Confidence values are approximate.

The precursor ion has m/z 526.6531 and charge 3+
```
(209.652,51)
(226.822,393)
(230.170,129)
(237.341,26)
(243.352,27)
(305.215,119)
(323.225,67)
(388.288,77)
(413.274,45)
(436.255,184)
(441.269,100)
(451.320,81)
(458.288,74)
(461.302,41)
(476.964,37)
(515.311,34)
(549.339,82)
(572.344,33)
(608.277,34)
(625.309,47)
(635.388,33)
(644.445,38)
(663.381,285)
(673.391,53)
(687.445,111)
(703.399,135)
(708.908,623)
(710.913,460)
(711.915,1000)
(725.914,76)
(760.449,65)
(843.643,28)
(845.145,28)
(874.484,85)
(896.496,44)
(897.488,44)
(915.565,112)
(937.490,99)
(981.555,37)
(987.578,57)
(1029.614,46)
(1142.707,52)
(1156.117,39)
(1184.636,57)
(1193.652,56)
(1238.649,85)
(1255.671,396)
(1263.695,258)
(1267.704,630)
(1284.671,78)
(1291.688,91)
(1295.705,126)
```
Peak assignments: 915.565: y5; 458.288: y5^2; 1029.614: y6 +N; 515.311: y6^2; 1142.707: y7 +I; 436.255: b1 +[TMTpro]-M; 549.339: b2 +I; 663.381: b3 +N; 874.484: b5 +PN; 687.445: y3-NH3; 635.388: a3; 305.215: whole tag
Interpretation: [TMTpro]-MINPNPK[TMTpro]R (confidence 98%)
Modified residues: a TMTpro tag on the N-terminus and a TMTpro tag on K7
Chemical formula: C57[13C]14H122N16[15N]4O17S
Theoretical neutral mass: 1576.9369 Da
Intensity explained: 17%
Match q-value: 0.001
Stretches of unproven order: P4-N5, P6-R8

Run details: Protein cleavage by trypsin. Instrument | Orbitrap Fusion Lumos.